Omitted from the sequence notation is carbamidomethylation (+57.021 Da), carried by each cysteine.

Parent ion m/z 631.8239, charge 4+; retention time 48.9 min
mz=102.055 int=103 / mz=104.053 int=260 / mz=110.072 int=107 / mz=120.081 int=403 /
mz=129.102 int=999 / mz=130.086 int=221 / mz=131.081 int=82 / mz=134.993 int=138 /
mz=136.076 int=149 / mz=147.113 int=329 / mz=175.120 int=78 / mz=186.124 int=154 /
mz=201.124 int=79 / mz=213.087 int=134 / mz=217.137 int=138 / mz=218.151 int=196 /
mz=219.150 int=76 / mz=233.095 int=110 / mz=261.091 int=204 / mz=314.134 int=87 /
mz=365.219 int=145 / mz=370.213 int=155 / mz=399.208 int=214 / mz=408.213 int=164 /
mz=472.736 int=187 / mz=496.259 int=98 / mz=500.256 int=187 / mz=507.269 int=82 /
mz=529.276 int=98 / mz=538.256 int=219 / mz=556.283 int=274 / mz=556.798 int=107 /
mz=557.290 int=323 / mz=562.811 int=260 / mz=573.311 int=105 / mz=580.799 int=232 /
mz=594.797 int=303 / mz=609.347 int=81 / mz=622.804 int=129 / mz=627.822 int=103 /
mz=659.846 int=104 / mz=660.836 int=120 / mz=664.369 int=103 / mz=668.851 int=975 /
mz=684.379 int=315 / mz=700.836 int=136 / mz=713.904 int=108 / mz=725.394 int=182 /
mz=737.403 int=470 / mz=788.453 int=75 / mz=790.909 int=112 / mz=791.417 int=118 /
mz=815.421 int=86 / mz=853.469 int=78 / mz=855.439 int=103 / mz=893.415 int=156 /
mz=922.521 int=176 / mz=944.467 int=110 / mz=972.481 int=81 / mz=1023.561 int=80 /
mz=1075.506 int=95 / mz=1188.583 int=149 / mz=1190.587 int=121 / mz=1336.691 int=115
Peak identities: 102.055 [immonium E]; 104.053 [immonium M]; 120.081 [immonium F]; 129.102 [y_1-H2O]; 130.086 [y_1-NH3]; 147.113 [y_1]; 186.124 [GK internal]; 201.124 [y_2-NH3]; 213.087 [PD internal]; 218.151 [y_2]; 233.095 [ME-CO internal]; 261.091 [ME internal]; 314.134 [PDT internal]; 365.219 [y_3]; 399.208 [b_7-H2O²⁺]; 408.213 [b_7²⁺]; 472.736 [b_8²⁺]; 496.259 [y_4]; 538.256 [b_9²⁺]; 556.283 [b_5]; 562.811 [y_11²⁺]; 594.797 [b_10²⁺]; 609.347 [y_5]; 659.846 [y_13-H2O²⁺]; 668.851 [y_13²⁺]; 684.379 [b_6]; 700.836 [b_12²⁺]; 725.394 [y_14²⁺]; 737.403 [y_7]; 790.909 [y_15²⁺]; 791.417 [y_15²⁺ isotope]; 815.421 [b_7]; 855.439 [y_16²⁺]; 922.521 [y_9]; 944.467 [b_8]; 1023.561 [y_10]; 1075.506 [b_9]; 1188.583 [b_10]; 1336.691 [y_13]
Ranking:
  LNRGDKMEMLPDTTGKGALMFAK | 0.99
Elemental formula: C108H182N30O33S3
Monoisotopic mass: 2523.2648 Da
Precursor mass error: +0.7 ppm
Explained intensity: 73%
Bonds covered: 15 of 22
Source protein: Synaptopodin-2 (SYNPO2, Q9UMS6)
Species: Homo sapiens
Stretches of unproven order: L1-D5, P11-D12, G15-K16, G17-A18

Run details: Organism: Homo sapiens. The sample: run type: fraction series; material: ureter tissue; clinical group: healthy; extract: whole tissue protein extract, OFFGel isoelectric focusing prefractionation, tryptic digest; method: Q Exactive, 120 min reversed-phase gradient, DDA; fraction: OFFGel fraction 3. Enzymatic digestion was performed using trypsin. The fragments were produced by HCD.